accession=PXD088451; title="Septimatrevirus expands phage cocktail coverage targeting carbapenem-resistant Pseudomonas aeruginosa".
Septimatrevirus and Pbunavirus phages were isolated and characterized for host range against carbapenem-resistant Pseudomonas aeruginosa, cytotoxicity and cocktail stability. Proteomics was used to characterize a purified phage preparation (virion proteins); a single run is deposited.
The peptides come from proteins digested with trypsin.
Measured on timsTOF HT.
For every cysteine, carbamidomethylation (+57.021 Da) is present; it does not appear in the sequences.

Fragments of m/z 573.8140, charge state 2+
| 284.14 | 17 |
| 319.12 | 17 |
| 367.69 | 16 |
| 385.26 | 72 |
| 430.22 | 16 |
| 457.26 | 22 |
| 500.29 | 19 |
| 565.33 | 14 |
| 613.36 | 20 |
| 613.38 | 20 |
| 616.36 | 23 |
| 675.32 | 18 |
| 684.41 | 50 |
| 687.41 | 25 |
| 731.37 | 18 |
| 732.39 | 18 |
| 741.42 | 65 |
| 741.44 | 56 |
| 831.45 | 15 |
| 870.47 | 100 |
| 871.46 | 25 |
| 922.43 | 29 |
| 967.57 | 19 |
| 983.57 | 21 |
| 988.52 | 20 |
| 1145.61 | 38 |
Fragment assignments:
- 385.26: y3
- 500.29: y4
- 613.36: y5
- 684.41: y6
- 741.42: y7
- 870.47: y8
- 983.57: y9
First choice: YLEGALDPLR
Estimated confidence: 99%
Chemical formula: C52H83N13O16
Intensity explained: 45%
Neutral mass: 1145.613 Da
Residues whose order the peaks leave open: P8-R10